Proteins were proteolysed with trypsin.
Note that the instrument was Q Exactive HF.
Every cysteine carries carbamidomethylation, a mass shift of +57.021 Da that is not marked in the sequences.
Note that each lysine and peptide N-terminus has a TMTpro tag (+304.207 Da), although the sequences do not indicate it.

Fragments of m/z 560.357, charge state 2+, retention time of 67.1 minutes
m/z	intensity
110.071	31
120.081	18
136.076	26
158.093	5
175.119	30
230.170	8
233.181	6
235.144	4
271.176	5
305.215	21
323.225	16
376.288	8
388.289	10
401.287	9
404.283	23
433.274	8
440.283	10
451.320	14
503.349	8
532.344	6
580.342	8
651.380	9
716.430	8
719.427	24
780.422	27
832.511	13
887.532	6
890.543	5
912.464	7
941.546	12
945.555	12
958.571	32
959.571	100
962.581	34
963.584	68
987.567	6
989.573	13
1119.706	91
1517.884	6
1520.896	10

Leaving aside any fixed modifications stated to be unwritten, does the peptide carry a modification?
No modifications to list.

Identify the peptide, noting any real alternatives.
VVSELLR - very high

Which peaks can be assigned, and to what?
175.119,y1 +R
401.287,y3 +LL
716.430,y6 +VSE
404.283,b1 +V
503.349,b2 +V
719.427,b4 +SE
832.511,b5 +L
158.093,y1-NH3
271.176,y2-NH3
376.288,a1
1119.706,precursor
305.215,whole tag

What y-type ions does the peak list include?
y1, y3 and y6.

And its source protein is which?
Dihydroxyacetone phosphate acyltransferase (Gnpat, Q9ES71), residues 195 to 201.

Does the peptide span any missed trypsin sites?
Missed sites: 0.

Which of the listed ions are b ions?
b1, b2, b4 and b5.